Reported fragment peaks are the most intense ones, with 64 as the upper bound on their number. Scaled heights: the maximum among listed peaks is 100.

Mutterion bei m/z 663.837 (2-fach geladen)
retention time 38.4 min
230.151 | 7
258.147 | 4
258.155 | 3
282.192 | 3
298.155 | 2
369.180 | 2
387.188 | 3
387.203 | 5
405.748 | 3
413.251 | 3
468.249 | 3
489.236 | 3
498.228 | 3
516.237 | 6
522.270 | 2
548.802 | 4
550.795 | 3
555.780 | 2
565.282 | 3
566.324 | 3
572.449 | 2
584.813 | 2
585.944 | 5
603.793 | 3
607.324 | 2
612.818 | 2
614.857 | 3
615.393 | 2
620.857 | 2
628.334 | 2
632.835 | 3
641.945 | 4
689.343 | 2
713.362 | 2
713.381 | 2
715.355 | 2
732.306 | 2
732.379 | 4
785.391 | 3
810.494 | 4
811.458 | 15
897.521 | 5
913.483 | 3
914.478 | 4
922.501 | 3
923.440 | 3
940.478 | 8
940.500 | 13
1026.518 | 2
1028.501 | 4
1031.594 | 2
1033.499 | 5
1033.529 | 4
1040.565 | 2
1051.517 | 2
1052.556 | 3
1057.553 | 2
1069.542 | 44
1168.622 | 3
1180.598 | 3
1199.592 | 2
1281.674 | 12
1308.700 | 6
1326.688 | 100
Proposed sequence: [Carbamidomethyl]-TVEEVFRDFK [moderate]
Labelled peaks:
a_2: 230.151
b_2: 258.147
b_3-18: 369.180
b_3: 387.188
b_4-18: 498.228
b_4: 516.237
y_9^2+: 584.813
y_6: 811.458
y_7-18: 922.501
y_7: 940.478
b_8: 1033.499
y_8-18: 1051.517
y_8: 1069.542
y_9: 1168.622
b_9: 1180.598
prec: 1326.688

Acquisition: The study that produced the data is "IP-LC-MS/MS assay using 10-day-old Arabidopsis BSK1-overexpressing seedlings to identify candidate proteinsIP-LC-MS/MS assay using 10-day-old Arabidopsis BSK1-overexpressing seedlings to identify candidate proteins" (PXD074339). The sample material stems from Arabidopsis thaliana. The study seeks proteins that interact with the kinase BSK1 in Arabidopsis. Experimental condition: material: seedlings; time: 10 days; extract: anti-GFP immunoprecipitation. Digested with trypsin. Instrument: timsTOF Pro, CID.